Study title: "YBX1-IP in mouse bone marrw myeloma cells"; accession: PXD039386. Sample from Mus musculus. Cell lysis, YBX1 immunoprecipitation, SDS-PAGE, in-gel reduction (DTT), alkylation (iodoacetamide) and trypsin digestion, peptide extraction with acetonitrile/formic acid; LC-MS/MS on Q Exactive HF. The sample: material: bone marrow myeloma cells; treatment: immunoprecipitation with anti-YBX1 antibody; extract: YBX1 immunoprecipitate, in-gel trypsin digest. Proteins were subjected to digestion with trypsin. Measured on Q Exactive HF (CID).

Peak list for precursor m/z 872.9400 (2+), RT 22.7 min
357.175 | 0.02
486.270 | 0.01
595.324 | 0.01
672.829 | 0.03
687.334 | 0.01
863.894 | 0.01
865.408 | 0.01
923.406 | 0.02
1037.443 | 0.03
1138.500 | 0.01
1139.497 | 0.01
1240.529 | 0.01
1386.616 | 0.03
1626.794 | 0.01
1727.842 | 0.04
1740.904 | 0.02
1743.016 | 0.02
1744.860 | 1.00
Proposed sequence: SLVTH[+57.0215]YC[+57.0215]ELVGANPK (less likely) or [+57.0215]-SLVTHYC[+57.0215]ELVGANPK (less likely)
Measured neutral mass: 1743.865 Da
Labelled peaks for the first candidate: y5 (486.27) | b5 (595.32) | y11^2 (672.83) | precursor (1744.86)